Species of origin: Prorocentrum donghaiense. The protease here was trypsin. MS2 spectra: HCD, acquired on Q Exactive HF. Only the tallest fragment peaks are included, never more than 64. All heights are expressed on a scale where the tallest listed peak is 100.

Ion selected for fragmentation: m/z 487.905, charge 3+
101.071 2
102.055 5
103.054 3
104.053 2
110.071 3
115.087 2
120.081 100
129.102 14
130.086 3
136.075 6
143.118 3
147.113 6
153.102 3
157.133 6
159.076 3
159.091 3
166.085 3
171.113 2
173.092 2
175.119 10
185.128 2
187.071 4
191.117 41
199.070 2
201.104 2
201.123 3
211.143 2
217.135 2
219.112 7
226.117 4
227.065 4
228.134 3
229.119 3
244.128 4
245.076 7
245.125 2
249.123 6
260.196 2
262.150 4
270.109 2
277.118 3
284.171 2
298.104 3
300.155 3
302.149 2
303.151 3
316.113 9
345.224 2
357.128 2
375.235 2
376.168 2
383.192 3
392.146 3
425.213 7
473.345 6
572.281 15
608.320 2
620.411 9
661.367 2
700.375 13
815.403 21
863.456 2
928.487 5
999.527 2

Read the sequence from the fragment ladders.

The precursor at m/z 487.905, charge 3+, has a neutral mass of 1460.693 Da.

y series from the C-terminal end, starting value H2O + H+ (19.018):
y1 175.119: +156.101 = R
y2 262.150: +87.031 = S
y3 425.213: +163.063 = Y
y4 572.281: +147.068 = F
y5 700.375: +128.094 = K
y6 815.403: +115.028 = D
y7 928.487: +113.084 = L/I
y8 999.527: +71.040 = A
Difference between MH+ and the last y ion: 462.17 = a gap, not read here

These steps get as far as [462.17 Da]ALDKFYSR, leaving the gaps open. Mass does not tell L from I, so L stands for either.

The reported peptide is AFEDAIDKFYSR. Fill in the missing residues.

462.17 = AFED (calculated 462.175)
Peptide mass: 1460.694 Da (calculated).

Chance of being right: 0.99
Interpreted peaks:
| m/z | ion |
|---|---|
| 120.08 | immonium F |
| 191.12 | a2 |
| 815.40 | y6 |
| 572.28 | y4 |
| 700.38 | y5 |
| 175.12 | y1 |
| 316.11 | int. EDA |
| 425.21 | y3 |
| 245.08 | int. ED |
| 219.11 | b2 |
| 157.13 | int. AI-CO |
| 249.12 | int. FE-CO |
| 136.08 | immonium Y |
| 928.49 | y7 |
| 102.06 | immonium E |
| 187.07 | int. DA |
| 227.07 | int. ED-H2O |
| 244.13 | int. DK |
| 262.15 | y2 |
| 298.10 | int. EDA-H2O |
| 392.15 | int. FED |
| 300.16 | int. DAI |
| 229.12 | int. ID |
| 201.12 | int. ID-CO |
| 277.12 | int. FE |
| 159.08 | int. DA-CO |
| 185.13 | int. AI |
| 999.53 | y8 |
| 201.10 | b2-H2O |
| 245.13 | y2-NH3 |